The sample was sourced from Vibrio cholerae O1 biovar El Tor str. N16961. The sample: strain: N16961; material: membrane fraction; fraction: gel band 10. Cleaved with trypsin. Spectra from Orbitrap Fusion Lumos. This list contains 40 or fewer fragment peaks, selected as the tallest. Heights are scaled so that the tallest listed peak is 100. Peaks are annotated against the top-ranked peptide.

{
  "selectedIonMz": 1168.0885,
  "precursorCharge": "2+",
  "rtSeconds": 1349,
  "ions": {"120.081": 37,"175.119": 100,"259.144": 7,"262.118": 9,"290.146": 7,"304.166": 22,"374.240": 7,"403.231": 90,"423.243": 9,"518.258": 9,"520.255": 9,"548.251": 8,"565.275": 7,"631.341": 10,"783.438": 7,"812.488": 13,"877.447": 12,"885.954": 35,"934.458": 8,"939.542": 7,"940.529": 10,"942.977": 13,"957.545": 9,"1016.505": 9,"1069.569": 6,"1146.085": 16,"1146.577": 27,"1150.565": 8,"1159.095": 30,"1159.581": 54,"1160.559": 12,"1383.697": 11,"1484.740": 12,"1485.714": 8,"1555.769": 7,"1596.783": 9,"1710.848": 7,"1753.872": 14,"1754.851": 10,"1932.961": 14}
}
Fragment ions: 175.119 y1, 290.146 y2, 403.231 y3, 518.258 y4, 631.341 y5, 957.545 y8, 885.954 y16^2, 942.977 y17^2, 1016.505 y18^2, 304.166 b3, 565.275 b5, 1932.961 b18, 939.542 y8-H2O, 940.529 y8-NH3, 1069.569 y9-NH3, 1383.697 y12-NH3, 1484.740 y13-NH3, 1555.769 y14-NH3, 1753.872 y16-NH3, 877.447 y16-NH3^2, 934.458 y17-NH3^2, 548.251 b5-NH3, 1159.581 precursor-NH3^2, 262.118 FN internal, 120.081 imm(F)
Rank 1: VGFFNPTATGQEEGLRLDLDR
Certainty: 90%
Elemental formula: C102H159N29O34 | Source protein: Small ribosomal subunit protein bS16 (rpsP, Q9KUG0) | Protein's organism: Vibrio cholerae | Residues whose order the peaks leave open: V1-F3, P6-E13, G14-R16